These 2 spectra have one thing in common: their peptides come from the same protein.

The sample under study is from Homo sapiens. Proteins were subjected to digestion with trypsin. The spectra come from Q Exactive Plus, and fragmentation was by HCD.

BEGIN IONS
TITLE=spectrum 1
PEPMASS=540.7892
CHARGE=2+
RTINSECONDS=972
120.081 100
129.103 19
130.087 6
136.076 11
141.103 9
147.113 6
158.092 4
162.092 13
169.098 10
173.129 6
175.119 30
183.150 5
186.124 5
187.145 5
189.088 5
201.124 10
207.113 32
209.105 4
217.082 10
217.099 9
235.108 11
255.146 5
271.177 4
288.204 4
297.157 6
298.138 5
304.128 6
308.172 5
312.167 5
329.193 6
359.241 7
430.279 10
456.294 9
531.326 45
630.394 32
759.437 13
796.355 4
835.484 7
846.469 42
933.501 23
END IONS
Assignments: y1 = 175.119; y2 = 288.204; y3 = 359.241; y4 = 430.279; y5 = 531.326; y6 = 630.394; y7 = 759.437; y8 = 846.469; y9 = 933.501; b2 = 235.108; y1-NH3 = 158.092; y2-NH3 = 271.177; b2-H2O = 217.099; b3-H2O = 304.128; a2 = 207.113; int. VT-CO = 173.129; int. SE-CO = 189.088; int. VT = 201.124; int. SE = 217.082; imm(F) = 120.081
Sequence: FSSEVTAALR, near certain

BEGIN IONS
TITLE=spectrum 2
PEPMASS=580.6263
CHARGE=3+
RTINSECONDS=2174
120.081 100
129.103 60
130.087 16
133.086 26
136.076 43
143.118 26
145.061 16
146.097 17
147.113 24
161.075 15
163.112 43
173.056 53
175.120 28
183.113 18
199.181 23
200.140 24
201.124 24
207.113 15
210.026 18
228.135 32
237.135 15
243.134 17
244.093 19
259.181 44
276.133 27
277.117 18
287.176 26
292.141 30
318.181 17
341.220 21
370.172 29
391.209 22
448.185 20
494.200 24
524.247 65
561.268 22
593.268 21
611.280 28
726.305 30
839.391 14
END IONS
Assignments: y3 = 370.172; y5 = 524.247; y6 = 611.280; y7 = 726.305; y8 = 839.391; b2 = 173.056; b3 = 244.093; b5 = 448.185; b6 = 561.268; y6-H2O = 593.268; a2 = 145.061; int. AGF = 276.133; int. PGH = 292.141; int. GFL = 318.181; int. LIN = 341.220; int. PGHV = 391.209; imm(F) = 120.081
Sequence: DGAGFLINLIDSPGHVD, near certain

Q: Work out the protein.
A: Elongation factor 2 (EEF2, P13639).

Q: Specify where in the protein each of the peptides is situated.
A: DGAGFLINLIDSPGHVD (94-110), FSSEVTAALR (111-120).

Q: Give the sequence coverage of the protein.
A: Coverage = 27/858 residues = 3%.